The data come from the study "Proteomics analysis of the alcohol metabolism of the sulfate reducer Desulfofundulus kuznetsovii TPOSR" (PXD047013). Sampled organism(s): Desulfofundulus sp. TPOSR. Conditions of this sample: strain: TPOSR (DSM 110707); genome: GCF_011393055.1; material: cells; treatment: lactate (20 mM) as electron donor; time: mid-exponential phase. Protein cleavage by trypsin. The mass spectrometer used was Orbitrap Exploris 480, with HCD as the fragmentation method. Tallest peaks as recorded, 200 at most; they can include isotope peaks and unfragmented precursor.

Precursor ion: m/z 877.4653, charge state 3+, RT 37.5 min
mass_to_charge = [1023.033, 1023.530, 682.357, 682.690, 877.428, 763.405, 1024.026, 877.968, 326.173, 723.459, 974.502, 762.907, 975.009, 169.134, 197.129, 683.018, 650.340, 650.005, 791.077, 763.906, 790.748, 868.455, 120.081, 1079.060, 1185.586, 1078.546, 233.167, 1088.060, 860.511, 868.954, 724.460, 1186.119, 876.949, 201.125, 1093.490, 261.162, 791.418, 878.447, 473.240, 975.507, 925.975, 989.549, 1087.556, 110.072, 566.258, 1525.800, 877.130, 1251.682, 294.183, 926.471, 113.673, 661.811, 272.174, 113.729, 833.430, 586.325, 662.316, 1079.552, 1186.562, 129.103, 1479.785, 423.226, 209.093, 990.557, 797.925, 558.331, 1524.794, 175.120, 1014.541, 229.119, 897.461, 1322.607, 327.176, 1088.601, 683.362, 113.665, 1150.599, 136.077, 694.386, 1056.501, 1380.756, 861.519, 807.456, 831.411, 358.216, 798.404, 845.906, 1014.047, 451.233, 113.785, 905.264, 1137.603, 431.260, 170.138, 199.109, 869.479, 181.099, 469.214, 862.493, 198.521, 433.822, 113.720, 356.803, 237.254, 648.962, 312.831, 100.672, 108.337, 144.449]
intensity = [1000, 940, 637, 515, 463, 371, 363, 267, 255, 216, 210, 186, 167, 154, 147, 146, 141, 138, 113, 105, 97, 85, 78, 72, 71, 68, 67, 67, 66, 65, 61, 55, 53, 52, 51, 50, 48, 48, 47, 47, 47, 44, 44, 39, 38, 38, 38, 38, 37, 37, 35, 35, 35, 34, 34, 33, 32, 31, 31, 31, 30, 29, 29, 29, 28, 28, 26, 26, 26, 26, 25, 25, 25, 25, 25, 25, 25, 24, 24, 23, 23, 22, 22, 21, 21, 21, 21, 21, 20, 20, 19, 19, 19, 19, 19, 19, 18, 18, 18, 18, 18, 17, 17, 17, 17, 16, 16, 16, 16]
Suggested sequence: not identified